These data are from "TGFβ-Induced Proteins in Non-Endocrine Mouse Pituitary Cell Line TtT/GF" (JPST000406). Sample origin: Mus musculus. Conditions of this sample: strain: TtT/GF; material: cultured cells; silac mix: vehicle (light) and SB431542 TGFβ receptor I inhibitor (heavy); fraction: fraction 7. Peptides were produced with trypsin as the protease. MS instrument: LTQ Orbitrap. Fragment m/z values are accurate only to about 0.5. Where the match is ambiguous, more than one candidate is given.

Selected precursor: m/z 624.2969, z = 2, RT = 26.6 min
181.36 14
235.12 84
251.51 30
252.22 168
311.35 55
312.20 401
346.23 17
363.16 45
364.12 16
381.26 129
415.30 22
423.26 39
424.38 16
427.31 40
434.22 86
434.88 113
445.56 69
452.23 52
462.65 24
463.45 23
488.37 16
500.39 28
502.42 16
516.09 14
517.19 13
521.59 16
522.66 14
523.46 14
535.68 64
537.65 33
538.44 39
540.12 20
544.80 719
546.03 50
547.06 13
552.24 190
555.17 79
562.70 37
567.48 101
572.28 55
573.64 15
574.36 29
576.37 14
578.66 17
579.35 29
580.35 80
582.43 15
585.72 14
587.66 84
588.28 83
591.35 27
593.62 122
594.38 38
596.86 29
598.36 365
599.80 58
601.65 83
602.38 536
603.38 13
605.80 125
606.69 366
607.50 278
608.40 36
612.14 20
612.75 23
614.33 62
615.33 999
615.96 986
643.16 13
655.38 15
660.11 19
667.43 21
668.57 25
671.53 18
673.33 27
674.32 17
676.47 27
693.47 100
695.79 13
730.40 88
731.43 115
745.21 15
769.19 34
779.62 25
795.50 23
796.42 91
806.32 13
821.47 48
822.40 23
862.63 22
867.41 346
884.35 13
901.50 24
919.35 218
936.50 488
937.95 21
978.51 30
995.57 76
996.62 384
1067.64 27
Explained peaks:
m/z 312.20: y2
m/z 427.31: y3
m/z 668.57: y5
m/z 796.42: y6
m/z 867.41: y7
m/z 996.62: y8
m/z 567.48: y9(2+)
m/z 252.22: b2
m/z 381.26: b3
m/z 452.23: b4
m/z 580.35: b5
m/z 693.47: b6
m/z 821.47: b7
m/z 936.50: b8
m/z 1067.64: b9
m/z 978.51: y8-18
m/z 235.12: b2-17
m/z 363.16: b3-18
m/z 434.22: b4-18
m/z 676.47: b6-17
m/z 615.33: parent-18(2+)
m/z 822.40: b7 isotope
First choice: NHEAQIQDMR[Label:13C(6)] - almost certain, 99%
Modified residues: a heavy SILAC label on R10; Molecular formula: C43[13C]6H80N18O18S; Error: -2.2 ppm; Intensity explained: 38%; Bond coverage: 9 of 9; Taxon: Mus musculus; Measured neutral mass: 1246.579 Da; Order not fixed by the main ion series: none